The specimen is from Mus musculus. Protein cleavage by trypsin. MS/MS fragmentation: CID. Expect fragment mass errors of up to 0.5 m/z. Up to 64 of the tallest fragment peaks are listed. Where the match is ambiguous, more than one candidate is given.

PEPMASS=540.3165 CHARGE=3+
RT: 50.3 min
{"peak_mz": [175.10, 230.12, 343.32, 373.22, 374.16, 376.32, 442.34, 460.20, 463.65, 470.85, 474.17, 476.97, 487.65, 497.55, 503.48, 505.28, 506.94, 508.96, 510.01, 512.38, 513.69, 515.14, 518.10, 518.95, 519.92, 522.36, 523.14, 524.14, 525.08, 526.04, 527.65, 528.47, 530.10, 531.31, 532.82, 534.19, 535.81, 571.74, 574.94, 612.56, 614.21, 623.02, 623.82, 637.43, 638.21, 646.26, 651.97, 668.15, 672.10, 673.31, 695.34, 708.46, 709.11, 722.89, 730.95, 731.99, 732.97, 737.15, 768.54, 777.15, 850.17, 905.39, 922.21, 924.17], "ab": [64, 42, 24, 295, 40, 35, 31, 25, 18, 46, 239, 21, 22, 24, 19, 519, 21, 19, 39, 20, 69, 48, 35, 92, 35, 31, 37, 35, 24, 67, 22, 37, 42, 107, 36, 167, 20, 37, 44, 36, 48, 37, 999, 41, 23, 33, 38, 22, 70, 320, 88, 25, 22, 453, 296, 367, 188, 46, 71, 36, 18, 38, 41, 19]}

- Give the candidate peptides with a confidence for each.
  [TMT6plex]-SC[Carbamidomethyl]LK[TMT6plex]PSDVVR
How sure: 99%
Could also be: none close

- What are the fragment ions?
  b7++ (623.82); b9++ (722.89); b8++ (673.31); y3 (373.22); b4++ (474.17); parent-H2O+++ (534.19); y6 (672.10); y1 (175.10); y3 iso1 (374.16); y9++ (651.97); y8++ (571.74); b2 (476.97)